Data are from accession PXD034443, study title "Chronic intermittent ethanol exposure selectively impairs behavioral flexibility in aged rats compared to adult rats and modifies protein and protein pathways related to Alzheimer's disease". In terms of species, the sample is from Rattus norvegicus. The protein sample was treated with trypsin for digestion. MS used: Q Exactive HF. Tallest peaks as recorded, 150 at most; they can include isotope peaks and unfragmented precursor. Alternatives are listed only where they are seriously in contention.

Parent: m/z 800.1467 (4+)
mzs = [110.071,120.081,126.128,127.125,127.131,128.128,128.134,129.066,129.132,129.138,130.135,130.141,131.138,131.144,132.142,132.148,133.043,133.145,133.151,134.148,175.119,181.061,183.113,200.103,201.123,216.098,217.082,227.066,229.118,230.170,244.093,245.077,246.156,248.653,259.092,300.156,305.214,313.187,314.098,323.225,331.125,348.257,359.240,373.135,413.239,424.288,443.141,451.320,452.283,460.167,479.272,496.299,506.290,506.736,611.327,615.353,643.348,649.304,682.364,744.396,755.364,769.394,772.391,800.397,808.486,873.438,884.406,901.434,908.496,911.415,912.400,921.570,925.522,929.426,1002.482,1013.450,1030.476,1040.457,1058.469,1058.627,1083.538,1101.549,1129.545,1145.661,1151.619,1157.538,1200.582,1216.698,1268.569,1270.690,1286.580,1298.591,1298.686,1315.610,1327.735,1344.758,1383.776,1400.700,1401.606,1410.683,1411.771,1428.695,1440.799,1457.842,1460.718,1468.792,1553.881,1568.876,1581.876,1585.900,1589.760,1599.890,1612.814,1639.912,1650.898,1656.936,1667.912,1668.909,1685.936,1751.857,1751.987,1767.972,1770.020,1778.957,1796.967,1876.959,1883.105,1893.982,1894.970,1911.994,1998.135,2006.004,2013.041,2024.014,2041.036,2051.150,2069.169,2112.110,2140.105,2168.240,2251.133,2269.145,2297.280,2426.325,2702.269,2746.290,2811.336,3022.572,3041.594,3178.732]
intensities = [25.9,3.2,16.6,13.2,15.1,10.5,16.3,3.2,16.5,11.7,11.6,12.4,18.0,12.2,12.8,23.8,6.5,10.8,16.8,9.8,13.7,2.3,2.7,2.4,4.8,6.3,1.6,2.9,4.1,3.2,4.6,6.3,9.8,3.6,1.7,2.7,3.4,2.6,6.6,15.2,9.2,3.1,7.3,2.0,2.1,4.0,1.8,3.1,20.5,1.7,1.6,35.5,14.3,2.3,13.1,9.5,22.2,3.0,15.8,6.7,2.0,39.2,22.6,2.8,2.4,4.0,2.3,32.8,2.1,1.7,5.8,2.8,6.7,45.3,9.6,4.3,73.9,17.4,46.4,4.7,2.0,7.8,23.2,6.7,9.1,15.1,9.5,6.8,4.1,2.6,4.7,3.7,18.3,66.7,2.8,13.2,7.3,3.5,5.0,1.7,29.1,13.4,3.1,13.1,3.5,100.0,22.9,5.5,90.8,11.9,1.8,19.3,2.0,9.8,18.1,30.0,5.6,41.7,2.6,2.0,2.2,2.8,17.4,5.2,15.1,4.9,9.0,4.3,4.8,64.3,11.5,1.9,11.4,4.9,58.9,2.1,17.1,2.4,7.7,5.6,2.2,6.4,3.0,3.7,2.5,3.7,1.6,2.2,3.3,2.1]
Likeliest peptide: (tmtpro)-FPYGRPEFLGLSQDEVEC(cam)SADHIAR
Conf.: confident, 99%
Mods: a TMTpro tag on the N-terminus and carbamidomethylation on C18; Chemical formula: C135[13C]7H214N36[15N]2O44S; Theoretical neutral mass: 3196.5572 Da; Error: +0.1 ppm; Cleavages seen: 20 of 24; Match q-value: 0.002; Protein match: Protein phosphatase 1H (Ppm1h, Q5M821); Residues: 39-63; Protein's organism: Rattus norvegicus; Order taken from the database: P2-R5, P6-E7
Fragment ions: 175.119 (y1+) | 246.156 (y2+) | 359.240 (y3+) | 496.299 (y4+) | 248.653 (y4++) | 611.327 (y5+) | 682.364 (y6+) | 769.394 (y7+) | 929.426 (y8+) | 1058.469 (y9+) | 1157.538 (y10+) | 1286.580 (y11+) | 1401.606 (y12+) | 2746.290 (y24+) | 452.283 (b1+) | 925.522 (b5+) | 1151.619 (b7+) | 1298.686 (b8+) | 1411.771 (b9+) | 1468.792 (b10+) | 1581.876 (b11+) | 1668.909 (b12+) | 1796.967 (b13+) | 1911.994 (b14+) | 2041.036 (b15+) | 2140.105 (b16+) | 2269.145 (b17+) | 2702.269 (b21+) | 479.272 (y4-NH3+) | 911.415 (y8-H2O+) | 912.400 (y8-NH3+) | 1040.457 (y9-H2O+) | 1268.569 (y11-H2O+) | 908.496 (b5-NH3+) | 1650.898 (b12-H2O+) | 1778.957 (b13-H2O+) | 1893.982 (b14-H2O+) | 2024.014 (b15-NH3+) | 2251.133 (b17-H2O+) | 424.288 (a1+) | 1270.690 (a8+) | 1383.776 (a9+) | 1440.799 (a10+) | 1553.881 (a11+) | 2013.041 (a15+) | 2112.110 (a16+) | 183.113 (int. LS-H2O) | 201.123 (int. LS) | 216.098 (int. SQ) | 217.082 (int. DE-CO) | 227.066 (int. DE-H2O) | 229.118 (int. EV) | 244.093 (int. QD) | 245.077 (int. DE) | 331.125 (int. SQD) | 373.135 (int. QDE) | 460.167 (int. SQDE) | 110.071 (Imm-H) | 120.081 (Imm-F) | 133.043 (Imm-C(cam)) | 305.214 (intact tag) | 126.128 (tag reporter) | 127.125 (tag reporter) | 127.131 (tag reporter) | 128.128 (tag reporter) | 128.134 (tag reporter) | 129.132 (tag reporter) | 129.138 (tag reporter) | 130.135 (tag reporter) | 130.141 (tag reporter) | 131.138 (tag reporter) | 131.144 (tag reporter) | 132.142 (tag reporter) | 132.148 (tag reporter) | 133.145 (tag reporter) | 133.151 (tag reporter) | 134.148 (tag reporter) | 1894.970 (b14-H2O+ isotope)